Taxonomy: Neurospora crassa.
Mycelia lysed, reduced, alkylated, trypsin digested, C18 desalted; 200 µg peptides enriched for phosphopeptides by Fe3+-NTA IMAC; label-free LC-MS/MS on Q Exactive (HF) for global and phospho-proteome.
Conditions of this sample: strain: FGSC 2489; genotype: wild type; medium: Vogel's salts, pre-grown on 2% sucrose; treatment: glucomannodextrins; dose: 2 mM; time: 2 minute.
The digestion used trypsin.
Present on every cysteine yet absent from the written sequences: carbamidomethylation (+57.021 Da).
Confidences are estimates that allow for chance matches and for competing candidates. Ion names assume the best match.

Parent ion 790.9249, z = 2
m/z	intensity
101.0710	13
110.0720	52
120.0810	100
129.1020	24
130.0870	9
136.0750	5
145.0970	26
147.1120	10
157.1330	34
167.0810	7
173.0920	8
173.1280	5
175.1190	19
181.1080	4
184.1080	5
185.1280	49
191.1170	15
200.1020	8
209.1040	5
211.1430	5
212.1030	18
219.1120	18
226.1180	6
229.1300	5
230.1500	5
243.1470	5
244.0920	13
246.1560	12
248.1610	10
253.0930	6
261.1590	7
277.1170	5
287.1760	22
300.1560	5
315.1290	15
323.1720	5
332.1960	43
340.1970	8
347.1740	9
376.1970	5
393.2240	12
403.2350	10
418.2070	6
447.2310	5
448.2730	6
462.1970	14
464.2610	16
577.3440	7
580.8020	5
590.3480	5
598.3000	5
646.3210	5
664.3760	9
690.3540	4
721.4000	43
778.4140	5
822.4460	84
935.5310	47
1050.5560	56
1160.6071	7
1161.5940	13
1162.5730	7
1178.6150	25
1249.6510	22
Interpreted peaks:
imm. F: 120.0810
y8: 822.4460
y10: 1050.5560
b2: 185.1280
y9: 935.5310
b3: 332.1960
y7: 721.4000
a2: 157.1330
y11: 1178.6150
y12: 1249.6510
y1: 175.1190
internal FA: 219.1120
y4: 464.2610
internal AQD: 315.1290
internal FA-CO: 191.1170
internal FAQD: 462.1970
y11-NH3: 1161.5940
imm. Q: 101.0710
internal QD: 244.0920
y3: 393.2240
y2: 246.1560
b4: 403.2350
internal FAQ: 347.1740
y6: 664.3760
internal AQ: 200.1020
internal LF: 261.1590
y5: 577.3440
y11-H2O: 1160.6071
y2-NH3: 229.1300
y4-NH3: 447.2310
y11-H2O^2+: 580.8020
y3-NH3: 376.1970
b6: 646.3210
y13-NH3^2+: 690.3540
Leading candidate: ALFAQDITGSIAFAR
Confidence: confident
Modified residues: none; Formula: C72H113N19O21; Theoretical neutral mass: 1579.8358 Da; Error: -0.4 ppm; Intensity explained: 72%; Cleavages seen: 13 of 14; Source protein: argininosuccinate lyase (arg-10, Q7S4I8); Residues: 37-51; Taxon: Neurospora crassa; Neutral mass: 1579.835 Da; Residues the ladder does not order: A1-L2